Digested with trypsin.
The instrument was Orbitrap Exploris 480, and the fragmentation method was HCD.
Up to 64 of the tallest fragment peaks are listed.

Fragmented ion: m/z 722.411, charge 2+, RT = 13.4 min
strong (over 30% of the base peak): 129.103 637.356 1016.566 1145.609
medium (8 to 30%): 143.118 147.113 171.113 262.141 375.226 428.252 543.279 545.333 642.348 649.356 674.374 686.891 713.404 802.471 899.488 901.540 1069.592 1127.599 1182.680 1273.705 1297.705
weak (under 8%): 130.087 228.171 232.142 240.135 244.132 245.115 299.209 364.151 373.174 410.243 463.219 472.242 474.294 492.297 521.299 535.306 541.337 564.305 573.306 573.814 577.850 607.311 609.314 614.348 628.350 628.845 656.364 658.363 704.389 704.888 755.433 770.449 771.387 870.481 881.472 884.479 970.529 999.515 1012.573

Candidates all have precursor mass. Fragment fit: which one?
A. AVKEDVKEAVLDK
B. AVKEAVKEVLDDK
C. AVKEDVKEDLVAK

(A)
Matches (b and y ions) = 27 for A, 14 for B and 22 for C.

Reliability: 99%
Marked peaks:
637.356  y11^2+
129.103  y1-H2O
1145.609  y10
1016.566  y9
262.141  y2
143.118  a2
375.226  y3
802.471  y7
1273.705  y11
147.113  y1
901.540  y8
1069.592  b10
428.252  b4
713.404  parent-H2O^2+
686.891  y12^2+
1182.680  b11
642.348  b6
543.279  b5
674.374  y6
649.356  b12^2+
1127.599  y10-H2O
899.488  b8
1297.705  b12
545.333  y5
171.113  b2
628.845  y11-NH3^2+
628.350  y11-H2O^2+
474.294  y4
970.529  b9
472.242  VKED internal
130.087  y1-NH3
564.305  y10-H2O^2+
573.306  y10^2+
410.243  b4-H2O
299.209  b3
656.364  y6-H2O
770.449  b7
373.174  KED internal
228.171  VK internal
881.472  b8-H2O
244.132  y2-H2O
245.115  y2-NH3
535.306  b10^2+